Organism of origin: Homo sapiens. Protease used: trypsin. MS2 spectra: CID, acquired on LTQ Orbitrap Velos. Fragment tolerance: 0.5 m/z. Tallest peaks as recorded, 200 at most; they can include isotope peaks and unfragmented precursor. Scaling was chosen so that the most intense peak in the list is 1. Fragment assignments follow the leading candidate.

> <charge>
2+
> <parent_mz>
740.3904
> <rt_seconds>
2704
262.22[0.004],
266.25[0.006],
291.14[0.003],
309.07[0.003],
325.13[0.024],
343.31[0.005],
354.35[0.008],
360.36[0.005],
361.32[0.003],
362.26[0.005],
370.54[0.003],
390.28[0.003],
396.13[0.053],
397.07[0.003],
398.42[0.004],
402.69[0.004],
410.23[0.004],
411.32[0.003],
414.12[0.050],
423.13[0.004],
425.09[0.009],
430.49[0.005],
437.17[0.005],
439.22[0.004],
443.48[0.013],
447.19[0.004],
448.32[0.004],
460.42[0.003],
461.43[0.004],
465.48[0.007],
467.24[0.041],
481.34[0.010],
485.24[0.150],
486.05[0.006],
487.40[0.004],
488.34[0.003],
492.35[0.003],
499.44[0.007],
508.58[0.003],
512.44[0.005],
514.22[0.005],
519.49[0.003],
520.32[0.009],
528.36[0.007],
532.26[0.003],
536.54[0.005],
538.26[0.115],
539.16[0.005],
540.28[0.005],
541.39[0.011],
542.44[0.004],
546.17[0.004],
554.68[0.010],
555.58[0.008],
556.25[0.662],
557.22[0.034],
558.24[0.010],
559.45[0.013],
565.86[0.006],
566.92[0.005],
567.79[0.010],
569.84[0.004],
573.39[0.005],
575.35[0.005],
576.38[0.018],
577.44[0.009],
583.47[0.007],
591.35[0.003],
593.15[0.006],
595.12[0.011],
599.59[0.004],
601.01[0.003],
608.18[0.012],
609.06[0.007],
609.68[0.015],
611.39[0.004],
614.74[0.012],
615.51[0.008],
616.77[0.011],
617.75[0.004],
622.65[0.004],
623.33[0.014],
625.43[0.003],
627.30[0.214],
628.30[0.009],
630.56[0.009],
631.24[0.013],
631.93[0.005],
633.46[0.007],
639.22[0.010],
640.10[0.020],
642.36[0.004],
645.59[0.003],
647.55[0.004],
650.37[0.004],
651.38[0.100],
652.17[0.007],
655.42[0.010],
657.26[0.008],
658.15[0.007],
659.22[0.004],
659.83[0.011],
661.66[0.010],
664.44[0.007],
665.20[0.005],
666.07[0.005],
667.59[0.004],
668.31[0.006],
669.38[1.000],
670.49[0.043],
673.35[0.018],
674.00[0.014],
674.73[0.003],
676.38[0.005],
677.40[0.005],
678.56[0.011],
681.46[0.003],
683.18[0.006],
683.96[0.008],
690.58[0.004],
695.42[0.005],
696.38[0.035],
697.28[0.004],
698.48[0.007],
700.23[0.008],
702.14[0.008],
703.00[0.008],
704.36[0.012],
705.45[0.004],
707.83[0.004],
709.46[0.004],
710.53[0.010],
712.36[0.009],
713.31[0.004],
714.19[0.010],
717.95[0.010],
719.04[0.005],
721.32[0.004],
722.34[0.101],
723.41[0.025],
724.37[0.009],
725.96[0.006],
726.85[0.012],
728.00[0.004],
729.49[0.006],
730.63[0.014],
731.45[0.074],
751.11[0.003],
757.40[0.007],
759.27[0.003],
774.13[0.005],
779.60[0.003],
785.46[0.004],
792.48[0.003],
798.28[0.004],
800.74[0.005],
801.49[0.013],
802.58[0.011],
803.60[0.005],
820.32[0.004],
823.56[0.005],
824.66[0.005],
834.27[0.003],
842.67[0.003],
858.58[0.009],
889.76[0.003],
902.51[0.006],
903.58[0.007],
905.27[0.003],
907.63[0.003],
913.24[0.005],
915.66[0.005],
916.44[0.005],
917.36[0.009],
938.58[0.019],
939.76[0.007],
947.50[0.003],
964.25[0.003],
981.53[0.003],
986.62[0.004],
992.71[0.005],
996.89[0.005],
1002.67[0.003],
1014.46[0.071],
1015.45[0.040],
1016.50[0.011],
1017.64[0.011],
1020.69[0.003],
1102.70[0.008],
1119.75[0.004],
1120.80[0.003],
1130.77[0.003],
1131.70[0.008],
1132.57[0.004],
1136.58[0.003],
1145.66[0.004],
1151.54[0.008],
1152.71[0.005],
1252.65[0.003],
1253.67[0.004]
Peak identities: no ion series assigned
Putative peptide: no confident match
Precursor neutral mass: 1478.766 Da